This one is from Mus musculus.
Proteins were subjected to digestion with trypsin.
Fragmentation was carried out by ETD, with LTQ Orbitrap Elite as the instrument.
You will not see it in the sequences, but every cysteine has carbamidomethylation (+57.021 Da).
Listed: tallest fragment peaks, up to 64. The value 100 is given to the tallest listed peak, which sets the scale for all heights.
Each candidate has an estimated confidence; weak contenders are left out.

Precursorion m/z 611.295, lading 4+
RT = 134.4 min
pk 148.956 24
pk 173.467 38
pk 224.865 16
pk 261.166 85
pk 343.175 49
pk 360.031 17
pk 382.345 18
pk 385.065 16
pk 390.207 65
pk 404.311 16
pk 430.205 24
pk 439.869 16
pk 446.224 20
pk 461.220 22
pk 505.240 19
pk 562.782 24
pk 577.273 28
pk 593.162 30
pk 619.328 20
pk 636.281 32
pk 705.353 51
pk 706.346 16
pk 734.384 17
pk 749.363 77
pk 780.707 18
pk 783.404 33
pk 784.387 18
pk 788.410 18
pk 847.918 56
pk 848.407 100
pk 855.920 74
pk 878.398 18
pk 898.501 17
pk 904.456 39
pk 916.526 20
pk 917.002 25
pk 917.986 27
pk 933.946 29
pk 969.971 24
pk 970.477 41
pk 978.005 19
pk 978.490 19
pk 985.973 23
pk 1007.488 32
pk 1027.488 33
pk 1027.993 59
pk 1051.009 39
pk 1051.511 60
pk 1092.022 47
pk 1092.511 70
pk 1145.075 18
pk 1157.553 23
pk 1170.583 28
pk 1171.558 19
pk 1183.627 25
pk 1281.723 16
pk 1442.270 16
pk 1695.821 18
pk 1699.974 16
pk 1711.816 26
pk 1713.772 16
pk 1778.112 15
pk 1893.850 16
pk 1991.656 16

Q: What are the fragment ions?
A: y4 at 446.22; z3 at 343.18; z4 at 430.21; z5 at 577.27; z7 at 848.41; z9^2 at 562.78; z10^2 at 619.33; z13^2 at 783.40; z14^2 at 847.92; z15^2 at 904.46; z16^2 at 969.97; z17^2 at 1027.49; z18^2 at 1092.02; c2 at 261.17; c3 at 390.21; c4 at 505.24; c5 at 636.28; c6 at 749.36; c7 at 878.40; c14^2 at 855.92; c15^2 at 933.95; c16^2 at 1007.49; c17^2 at 1051.01; z6+1 at 734.38; z14+1 at 1695.82; z16^2+i at 970.48; z17^2+i at 1027.99; c17^2+i at 1051.51

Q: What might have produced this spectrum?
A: SREDMIEAEQIIYDRFSDPK
Estimated confidence: confident, 99%